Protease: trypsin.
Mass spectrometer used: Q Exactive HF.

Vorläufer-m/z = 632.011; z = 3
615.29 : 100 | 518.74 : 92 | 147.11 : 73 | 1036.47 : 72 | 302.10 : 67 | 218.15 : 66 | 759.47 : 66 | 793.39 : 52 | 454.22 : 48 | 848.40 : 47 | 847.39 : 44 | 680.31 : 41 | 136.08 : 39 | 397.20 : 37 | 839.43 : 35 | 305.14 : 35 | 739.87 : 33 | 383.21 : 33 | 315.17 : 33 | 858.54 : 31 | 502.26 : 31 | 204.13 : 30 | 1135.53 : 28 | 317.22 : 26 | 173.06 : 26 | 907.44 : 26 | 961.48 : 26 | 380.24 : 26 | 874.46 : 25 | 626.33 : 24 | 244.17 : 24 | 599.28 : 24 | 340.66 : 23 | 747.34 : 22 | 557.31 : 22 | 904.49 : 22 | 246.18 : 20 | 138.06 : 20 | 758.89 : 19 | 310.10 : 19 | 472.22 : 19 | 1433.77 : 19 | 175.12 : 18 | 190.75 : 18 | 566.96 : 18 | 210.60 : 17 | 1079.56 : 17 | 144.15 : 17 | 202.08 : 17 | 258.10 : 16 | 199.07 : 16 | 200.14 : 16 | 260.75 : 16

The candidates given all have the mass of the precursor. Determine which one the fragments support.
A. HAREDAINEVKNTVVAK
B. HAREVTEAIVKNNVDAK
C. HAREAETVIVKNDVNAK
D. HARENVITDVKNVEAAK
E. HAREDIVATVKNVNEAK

HAREDAINEVKNTVVAK (A). In terms of matched b and y ions, the counts are 18 for A, 3 for B, 3 for C, 3 for D and 5 for E.

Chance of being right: 0.99
Fragment matches:
147.11: y1
200.14: y2-H2O
218.15: y2
305.14: b5++
315.17: int(NTV)
317.22: y3
340.66: b6++
380.24: y7++
397.20: b7++
454.22: b8++
518.74: b9++
626.33: precursor-NH3+++
680.31: b6
739.87: b13++
759.47: y7
793.39: b7
858.54: y8
874.46: b16++
907.44: b8
1036.47: b9
1135.53: b10